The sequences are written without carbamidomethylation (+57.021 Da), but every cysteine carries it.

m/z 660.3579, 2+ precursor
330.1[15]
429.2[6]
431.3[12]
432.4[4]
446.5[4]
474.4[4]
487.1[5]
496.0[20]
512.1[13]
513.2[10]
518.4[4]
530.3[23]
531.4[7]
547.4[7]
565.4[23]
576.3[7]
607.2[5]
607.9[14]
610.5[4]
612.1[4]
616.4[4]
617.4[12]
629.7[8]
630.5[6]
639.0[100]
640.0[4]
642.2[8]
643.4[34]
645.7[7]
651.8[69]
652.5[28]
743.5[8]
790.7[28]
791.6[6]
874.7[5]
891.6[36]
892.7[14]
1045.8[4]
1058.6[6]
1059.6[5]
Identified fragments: y3 431.3 | y5 643.4 | y6 790.7 | y7 891.6 | y7^2 446.5 | y8^2 496.0 | y10^2 610.5 | b3 330.1 | b4 429.2 | b9 1045.8 | y7-17 874.7 | b5-18 512.1 | y4 or b5 530.3 | parent-18^2 651.8 | y3+i 432.4 | y6+i 791.6 | y7+i 892.7
Likeliest peptide: (+43.01)-GNDVTFLVRQK
Certainty: 0.85
Close rivals: something else (confidence 0.15)
Modifications: carbamylation on the N-terminus
Formula: C57H94N18O18
Matched intensity: 51%
Cleavages seen: 7 of 10
Protein match: Uncharacterized oxidoreductase YkpB (ykpB, O31717)
Protein positions: 23-33
Taxon: Bacillus subtilis
Stretches of unproven order: N2-D3, L7-V8, Q10-K11

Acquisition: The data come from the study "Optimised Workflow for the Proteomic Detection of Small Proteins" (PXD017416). organism=Bacillus subtilis subsp. subtilis str. 168. Conditions of this sample: strain: 168 trp+; material: cells; extract: Lys-C digest; method: LTQ Orbitrap Elite, CID. Fragmentation: CID. Fragment masses are of low resolution, good to about 0.5 m/z.